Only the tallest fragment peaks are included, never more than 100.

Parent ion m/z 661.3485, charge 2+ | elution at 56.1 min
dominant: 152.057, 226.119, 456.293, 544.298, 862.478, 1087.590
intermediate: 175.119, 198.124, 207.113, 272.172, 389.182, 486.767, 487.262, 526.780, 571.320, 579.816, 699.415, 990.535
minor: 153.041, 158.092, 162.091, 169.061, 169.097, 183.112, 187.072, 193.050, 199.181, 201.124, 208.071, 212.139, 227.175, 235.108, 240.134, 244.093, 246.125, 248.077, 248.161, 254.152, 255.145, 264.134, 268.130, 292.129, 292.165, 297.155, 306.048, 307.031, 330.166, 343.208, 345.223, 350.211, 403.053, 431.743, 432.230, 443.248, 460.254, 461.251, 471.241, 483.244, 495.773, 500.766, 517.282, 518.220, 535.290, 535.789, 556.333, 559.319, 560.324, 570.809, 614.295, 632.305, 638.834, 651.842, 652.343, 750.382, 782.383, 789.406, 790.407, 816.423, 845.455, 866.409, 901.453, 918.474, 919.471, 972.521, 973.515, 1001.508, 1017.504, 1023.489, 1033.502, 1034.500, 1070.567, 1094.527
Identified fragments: y1-NH3 158.09, internal-AP 169.10, y1 175.12, internal-PQ-CO 198.12, a2 207.11, internal-PQ 226.12, b2 235.11, y2-NH3 255.15, internal-QY-CO 264.13, y2 272.17, internal-QY 292.13, internal-YK 292.17, internal-APQ 297.16, y3 343.21, y6 2+ 350.21, internal-PQY 389.18, y7 2+ 431.74, y4 456.29, y8-H2O 2+ 486.77, y8-NH3 2+ 487.26, y8 2+ 495.77, y9-H2O 2+ 535.29, y9-NH3 2+ 535.79, y9 2+ 544.30, y10-H2O 2+ 570.81, y5 571.32, y10 2+ 579.82, internal-PQYKD 632.31, p-H2O 2+ 652.34, y6 699.42, y7-NH3 845.46, y7 862.48, b7 866.41, y8-H2O 972.52, y8-NH3 973.52, y8 990.54, b9-NH3 1033.50, y9-NH3 1070.57, y9 1087.59
Sequences that fit:
- YAPQYKDLAPR, probability 99%
Modifications: none
Formula: C61H92N16O17
Monoisotopic mass: 1320.6826 Da
Precursor mass error: -0.1 ppm
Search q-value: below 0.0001
From protein: Succinate dehydrogenase flavoprotein subunit (sdhA, Q5LXE8)
Protein positions: 280-290
Order taken from the database: none

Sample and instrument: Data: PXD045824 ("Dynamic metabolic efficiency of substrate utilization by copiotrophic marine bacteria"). Species listed for the study: Alteromonas macleodii and Ruegeria pomeroyi DSS-3. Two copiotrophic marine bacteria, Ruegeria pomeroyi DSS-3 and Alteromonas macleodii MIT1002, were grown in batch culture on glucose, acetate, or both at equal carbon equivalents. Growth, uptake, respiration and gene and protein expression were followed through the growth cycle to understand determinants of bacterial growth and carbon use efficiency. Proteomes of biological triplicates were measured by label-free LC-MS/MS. Recorded for this sample: strain: DSS-3; material: cells; medium: glucose + acetate. Digested with trypsin. Instrument used: Orbitrap Fusion.